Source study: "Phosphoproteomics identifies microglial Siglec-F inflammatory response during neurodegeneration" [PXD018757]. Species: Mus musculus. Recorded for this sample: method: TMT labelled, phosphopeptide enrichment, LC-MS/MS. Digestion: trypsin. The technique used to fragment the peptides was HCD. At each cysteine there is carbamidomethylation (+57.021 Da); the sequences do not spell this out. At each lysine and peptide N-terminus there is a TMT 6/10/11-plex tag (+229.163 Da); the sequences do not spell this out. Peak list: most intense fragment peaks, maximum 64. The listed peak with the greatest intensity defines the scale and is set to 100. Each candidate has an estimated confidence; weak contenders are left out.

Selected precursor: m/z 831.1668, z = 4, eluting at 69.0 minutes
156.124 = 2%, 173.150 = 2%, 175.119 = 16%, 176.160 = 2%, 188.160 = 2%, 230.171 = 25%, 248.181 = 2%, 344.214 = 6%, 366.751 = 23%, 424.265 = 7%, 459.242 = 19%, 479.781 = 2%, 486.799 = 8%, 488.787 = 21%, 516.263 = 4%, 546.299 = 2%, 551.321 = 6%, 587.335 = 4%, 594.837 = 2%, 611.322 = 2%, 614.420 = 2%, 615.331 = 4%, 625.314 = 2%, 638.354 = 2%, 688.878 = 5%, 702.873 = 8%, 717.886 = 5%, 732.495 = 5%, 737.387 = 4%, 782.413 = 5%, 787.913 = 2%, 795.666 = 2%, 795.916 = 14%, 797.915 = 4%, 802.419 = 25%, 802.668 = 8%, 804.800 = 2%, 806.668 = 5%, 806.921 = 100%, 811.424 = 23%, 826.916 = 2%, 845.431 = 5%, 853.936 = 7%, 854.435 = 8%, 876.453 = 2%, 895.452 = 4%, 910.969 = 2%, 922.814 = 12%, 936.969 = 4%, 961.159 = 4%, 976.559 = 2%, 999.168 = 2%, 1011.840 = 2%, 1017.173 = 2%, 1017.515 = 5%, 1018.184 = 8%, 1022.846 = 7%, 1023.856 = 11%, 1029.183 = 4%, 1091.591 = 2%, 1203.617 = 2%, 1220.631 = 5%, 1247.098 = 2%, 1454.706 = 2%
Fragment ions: [(175.119, "y1+"), (732.495, "y4+"), (366.751, "y4++"), (424.265, "y5++"), (976.559, "y6+"), (488.787, "y6++"), (1091.591, "y7+"), (546.299, "y7++"), (1220.631, "y8+"), (717.886, "y10++"), (344.214, "b1+"), (459.242, "b2+"), (516.263, "b3+"), (615.331, "b4+"), (486.799, "b5++"), (551.321, "b6++"), (594.837, "b7++"), (638.354, "b8++"), (702.873, "b9++"), (614.420, "y3-NH3+"), (479.781, "y6-H2O++"), (1203.617, "y8-NH3+"), (737.387, "b10-H3PO4++"), (787.913, "b11-H3PO4++"), (895.452, "b13-H3PO4++"), (587.335, "a4+"), (806.668, "parent-H3PO4++++"), (826.916, "parent-NH3++++"), (230.171, "tag ion")]
Candidate: NDGVKESSES[Phospho]TNTTIEDEDTKVR 70%; NDGVKESSESTNT[Phospho]TIEDEDTKVR 15%; NDGVKESSEST[Phospho]NTTIEDEDTKVR 10%
Same sequence; the site is what is uncertain.
Organism: Mus musculus